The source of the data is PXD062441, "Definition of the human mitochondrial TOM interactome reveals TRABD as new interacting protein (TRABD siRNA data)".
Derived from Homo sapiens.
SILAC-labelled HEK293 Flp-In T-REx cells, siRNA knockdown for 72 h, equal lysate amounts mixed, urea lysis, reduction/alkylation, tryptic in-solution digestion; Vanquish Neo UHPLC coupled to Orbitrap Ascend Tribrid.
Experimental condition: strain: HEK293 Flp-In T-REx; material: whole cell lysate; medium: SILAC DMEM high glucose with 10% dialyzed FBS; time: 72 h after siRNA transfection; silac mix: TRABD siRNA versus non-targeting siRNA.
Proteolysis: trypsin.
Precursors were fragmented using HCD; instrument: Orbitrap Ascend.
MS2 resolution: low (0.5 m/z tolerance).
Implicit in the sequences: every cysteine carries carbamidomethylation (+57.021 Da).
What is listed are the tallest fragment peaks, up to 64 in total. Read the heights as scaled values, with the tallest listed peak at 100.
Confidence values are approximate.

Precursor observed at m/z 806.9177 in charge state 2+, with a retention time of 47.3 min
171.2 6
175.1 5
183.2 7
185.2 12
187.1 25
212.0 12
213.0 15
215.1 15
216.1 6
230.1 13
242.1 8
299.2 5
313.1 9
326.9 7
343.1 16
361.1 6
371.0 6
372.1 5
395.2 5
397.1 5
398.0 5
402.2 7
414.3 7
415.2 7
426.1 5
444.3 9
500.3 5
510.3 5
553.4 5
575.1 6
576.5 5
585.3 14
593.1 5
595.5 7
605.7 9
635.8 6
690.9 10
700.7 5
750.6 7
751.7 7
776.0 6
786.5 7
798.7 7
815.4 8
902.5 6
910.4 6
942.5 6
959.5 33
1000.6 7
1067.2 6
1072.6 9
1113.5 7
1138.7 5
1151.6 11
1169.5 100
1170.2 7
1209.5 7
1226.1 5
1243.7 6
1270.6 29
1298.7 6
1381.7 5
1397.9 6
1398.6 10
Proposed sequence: TIQTPIGSTWNTQR[+10.0083] 99%
Theoretical neutral mass: 1611.8244 Da; Error: -2.2 ppm; Intensity explained: 55%; Backbone bonds with an ion: 10 of 13; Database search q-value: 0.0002; Precursor neutral mass: 1611.821 Da
Fragment matches: y1 +R[+10.0083] = 185.2, y2 +Q = 313.1, y3 +T = 414.3, y6 +TWN = 815.4, y7 +S = 902.5, y8 +G = 959.5, y9 +I = 1072.6, y10 +P = 1169.5, y10^2+ = 585.3, y11 +T = 1270.6, y11^2+ = 635.8, y12 +Q = 1398.6, b2 +TI = 215.1, b3 +Q = 343.1, b4 +T = 444.3, y4-H2O = 510.3, y8-NH3 = 942.5, y10-H2O = 1151.6, y12-NH3 = 1381.7, y12-H2O^2+ = 690.9, b4-H2O = 426.1, a2 = 187.1